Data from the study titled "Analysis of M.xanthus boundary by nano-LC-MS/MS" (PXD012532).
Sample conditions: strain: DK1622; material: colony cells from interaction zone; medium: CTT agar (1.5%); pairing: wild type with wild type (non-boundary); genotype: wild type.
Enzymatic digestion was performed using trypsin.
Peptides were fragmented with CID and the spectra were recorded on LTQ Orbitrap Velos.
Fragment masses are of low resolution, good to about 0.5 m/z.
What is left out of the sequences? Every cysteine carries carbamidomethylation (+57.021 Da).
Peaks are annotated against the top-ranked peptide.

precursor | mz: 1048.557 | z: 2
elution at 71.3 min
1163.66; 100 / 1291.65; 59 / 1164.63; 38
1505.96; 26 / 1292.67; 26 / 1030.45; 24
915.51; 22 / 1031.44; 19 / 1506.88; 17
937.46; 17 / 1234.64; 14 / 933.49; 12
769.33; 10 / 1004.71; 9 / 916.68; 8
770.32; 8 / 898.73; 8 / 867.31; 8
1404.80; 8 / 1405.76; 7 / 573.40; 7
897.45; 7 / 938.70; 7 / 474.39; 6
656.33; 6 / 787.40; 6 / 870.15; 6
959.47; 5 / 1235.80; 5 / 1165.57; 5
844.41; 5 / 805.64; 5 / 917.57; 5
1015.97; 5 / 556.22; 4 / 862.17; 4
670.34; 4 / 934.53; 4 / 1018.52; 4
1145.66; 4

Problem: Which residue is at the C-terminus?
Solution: R = arginine.

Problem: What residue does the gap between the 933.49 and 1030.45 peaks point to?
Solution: Taking the difference yields 96.96, in agreement with proline (P), residue mass 97.05.

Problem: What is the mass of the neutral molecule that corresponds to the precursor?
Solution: 2095.099 Da, obtained as 2 × (m/z − 1.00728).

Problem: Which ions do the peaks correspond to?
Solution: 656.33 = y5 | 769.33 = y6 +I | 937.46 = y8 +PA | 1163.66 = y10 +PE | 1234.64 = y11 +A | 1291.65 = y12 +G | 1404.80 = y13 +L | 1505.96 = y14 +T | 805.64 = b7 | 933.49 = b9 +GA | 1030.45 = b10 +P | 1145.66 = y10-H2O | 474.39 = b4-H2O | 573.40 = b5-H2O | 787.40 = b7-H2O | 844.41 = b8-H2O | 915.51 = b9-H2O | 916.68 = b9-H2O M+1 | 934.53 = b9 M+1 | 1031.44 = b10 M+1 | 1164.63 = y10 M+1 | 1235.80 = y11 M+1 | 1292.67 = y12 M+1 | 1405.76 = y13 M+1 | 1506.88 = y14 M+1

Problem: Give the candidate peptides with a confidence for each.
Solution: YVQTVTLGAPEPAICALHR (99%)

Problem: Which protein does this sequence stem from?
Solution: Tetratricopeptide repeat protein (MXAN_4870, Q1D2U5), residues 1027 to 1045.